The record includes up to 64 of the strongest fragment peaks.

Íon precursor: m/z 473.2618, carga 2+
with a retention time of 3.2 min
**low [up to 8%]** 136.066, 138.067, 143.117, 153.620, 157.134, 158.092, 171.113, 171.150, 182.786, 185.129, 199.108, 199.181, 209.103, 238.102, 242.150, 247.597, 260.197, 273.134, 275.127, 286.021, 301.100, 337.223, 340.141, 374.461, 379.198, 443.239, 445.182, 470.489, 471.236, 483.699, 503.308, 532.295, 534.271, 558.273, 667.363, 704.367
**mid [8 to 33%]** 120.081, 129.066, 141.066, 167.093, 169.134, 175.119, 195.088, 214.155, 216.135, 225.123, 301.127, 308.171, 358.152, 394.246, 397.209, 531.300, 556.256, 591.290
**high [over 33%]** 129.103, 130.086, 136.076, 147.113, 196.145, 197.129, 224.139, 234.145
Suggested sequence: QLIGHYSK (99%)
Chemical formula: C43H68N12O12 | Backbone bonds with an ion: 6 of 7 | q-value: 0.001 | Measured neutral mass: 944.509 Da | Order taken from the database: Q1-L2
Explained peaks:
129.103,y1-H2O
130.086,y1-NH3
136.076,imm(Y)
147.113,y1
224.139,b2-H2O
234.145,y2
214.155,a2
358.152,int. GHY
397.209,y3
308.171,int. IGH
591.290,y5
216.135,y2-H2O
531.300,b5-H2O
225.123,b2-NH3
394.246,b4-H2O
242.150,b2
704.367,y6
445.182,int. GHYS
379.198,y3-H2O
337.223,b3-H2O
471.236,int. IGHY
534.271,y4

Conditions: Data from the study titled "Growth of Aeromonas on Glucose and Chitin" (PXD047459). The study's record names Aeromonas bestiarum and Aeromonas rivuli. Sample details: strain: DSM 13956; material: culture supernatant (secretome); medium: M9 minimal medium with amorphous chitin 0.5 g/L. Cleavage enzyme: trypsin. The instrument in this experiment was Q Exactive HF; ions were fragmented by HCD.